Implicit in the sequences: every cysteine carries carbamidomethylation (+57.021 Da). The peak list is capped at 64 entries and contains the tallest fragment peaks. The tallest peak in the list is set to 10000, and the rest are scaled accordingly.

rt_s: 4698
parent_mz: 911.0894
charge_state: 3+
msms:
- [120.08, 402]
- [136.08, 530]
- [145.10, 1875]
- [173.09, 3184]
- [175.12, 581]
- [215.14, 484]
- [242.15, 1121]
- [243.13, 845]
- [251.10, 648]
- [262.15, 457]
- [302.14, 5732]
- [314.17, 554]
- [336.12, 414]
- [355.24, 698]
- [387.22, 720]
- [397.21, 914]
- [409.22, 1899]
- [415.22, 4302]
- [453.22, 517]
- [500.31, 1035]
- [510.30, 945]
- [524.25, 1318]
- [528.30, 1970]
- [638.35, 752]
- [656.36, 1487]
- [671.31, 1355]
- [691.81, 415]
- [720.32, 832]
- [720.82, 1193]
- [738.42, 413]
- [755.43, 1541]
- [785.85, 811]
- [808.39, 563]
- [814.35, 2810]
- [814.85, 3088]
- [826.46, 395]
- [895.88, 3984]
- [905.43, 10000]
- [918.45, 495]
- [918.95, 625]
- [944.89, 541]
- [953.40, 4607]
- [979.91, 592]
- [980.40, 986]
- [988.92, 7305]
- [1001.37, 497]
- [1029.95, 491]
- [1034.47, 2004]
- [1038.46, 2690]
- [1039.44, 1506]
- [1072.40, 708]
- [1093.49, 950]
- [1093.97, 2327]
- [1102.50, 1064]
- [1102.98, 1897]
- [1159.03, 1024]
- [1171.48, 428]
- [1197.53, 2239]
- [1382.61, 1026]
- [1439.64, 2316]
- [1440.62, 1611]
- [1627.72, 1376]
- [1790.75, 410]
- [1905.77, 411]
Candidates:
#1 TAELLQVAN(+0.98)YGMGGQYEPHFDFSR: secure
Formula: C122H175N31O39S; Monoisotopic mass: 2730.2384 Da; Precursor error: +2.9 ppm; Intensity explained: 90%; Bond coverage: 21 of 23; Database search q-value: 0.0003; Order not shown by the fragments: T1-A2, G14-Q15
Matched peaks: 905.43 [y7] | 988.92 [y17^2] | 302.14 [b3] | 953.40 [y16^2] | 415.22 [b4] | 895.88 [y15^2] | 173.09 [b2] | 814.85 [y14^2 13C] | 814.35 [y14^2] | 1038.46 [y18^2] | 1093.97 [y19-NH3^2] | 1439.64 [y12] | 1197.53 [y9] | 1034.47 [y8] | 528.30 [b5] | 409.22 [y3] | 145.10 [a2] | 755.43 [b7] | 656.36 [b6] | 1627.72 [y14] | 671.31 [y5] | 524.25 [y4] | 720.82 [y12^2 13C] | 242.15 [internal LQ] | 500.31 [a5] | 1382.61 [y11] | 1159.03 [y20^2] | 980.40 [y17-NH3^2] | 1093.49 [y19-H2O^2] | 510.30 [b5-H2O] | 397.21 [b4-H2O] | 243.13 [internal EL] | 720.32 [y12^2] | 785.85 [y13^2] | 638.35 [b6-H2O] | 387.22 [a4] | 355.24 [internal LLQ] | 979.91 [y17-H2O^2] | 175.12 [y1] | 808.39 [y6] | 314.17 [internal AEL] | 944.89 [y16-NH3^2] | 136.08 [immonium Y] | 453.22 [y7^2] | 1029.95 [y18-NH3^2] | 215.14 [internal EL-CO] | 262.15 [y2] | 691.81 [y11^2] | 336.12 [internal N(+0.98)YG] | 1905.77 [y16] | 1790.75 [y15] | 120.08 [immonium F] | 826.46 [b8]

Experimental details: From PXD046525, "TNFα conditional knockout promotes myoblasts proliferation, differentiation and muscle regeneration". Source organism: Mus musculus. Sample details: material: primary myoblasts; genotype: floxed control (Tnf flox); time: 2 days differentiation; extract: cytoplasmic protein fraction. Proteins were proteolysed with trypsin. Precursors were fragmented using HCD; instrument: Orbitrap Exploris 480.